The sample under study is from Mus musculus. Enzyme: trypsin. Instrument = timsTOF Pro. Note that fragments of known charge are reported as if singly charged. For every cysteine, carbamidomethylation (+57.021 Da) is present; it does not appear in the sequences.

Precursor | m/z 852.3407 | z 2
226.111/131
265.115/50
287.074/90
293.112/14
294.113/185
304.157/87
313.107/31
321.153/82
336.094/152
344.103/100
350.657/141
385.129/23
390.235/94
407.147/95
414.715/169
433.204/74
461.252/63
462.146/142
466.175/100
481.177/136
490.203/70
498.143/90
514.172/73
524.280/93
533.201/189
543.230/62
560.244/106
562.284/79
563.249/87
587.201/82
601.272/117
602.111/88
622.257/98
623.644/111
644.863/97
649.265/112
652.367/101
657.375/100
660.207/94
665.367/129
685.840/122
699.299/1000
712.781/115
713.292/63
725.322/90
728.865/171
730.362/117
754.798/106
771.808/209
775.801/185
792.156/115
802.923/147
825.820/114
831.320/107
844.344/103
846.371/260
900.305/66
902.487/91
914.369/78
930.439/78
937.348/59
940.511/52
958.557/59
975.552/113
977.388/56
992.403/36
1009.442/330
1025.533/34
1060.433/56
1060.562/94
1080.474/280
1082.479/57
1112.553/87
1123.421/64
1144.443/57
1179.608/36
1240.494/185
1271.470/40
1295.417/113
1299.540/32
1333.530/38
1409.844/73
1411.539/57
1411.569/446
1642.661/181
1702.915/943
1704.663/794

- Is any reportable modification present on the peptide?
  No, there is none to report.

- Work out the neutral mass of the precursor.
  In daltons, 1702.667, from (m/z − 1.00728) × 2.

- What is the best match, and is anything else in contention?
  YENGCAYFHEEER [99%]

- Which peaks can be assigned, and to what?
  304.157 -> y2, 433.204 -> y3, 699.299 -> y5, 846.371 -> y6, 1009.442 -> y7, 1080.474 -> y8, 1240.494 -> y9, 649.265 -> y10 2+, 1411.569 -> y11, 293.112 -> b2, 1271.470 -> b10, 992.403 -> y7-NH3, 265.115 -> a2

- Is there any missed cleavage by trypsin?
  Zero missed sites.

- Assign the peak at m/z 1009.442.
  mz=1009.442; ion=y7; description=the last 7 residues (YFHEEER), charge 1+

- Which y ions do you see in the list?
  y2, y3, y5, y6, y7, y8, y9, y10 and y11.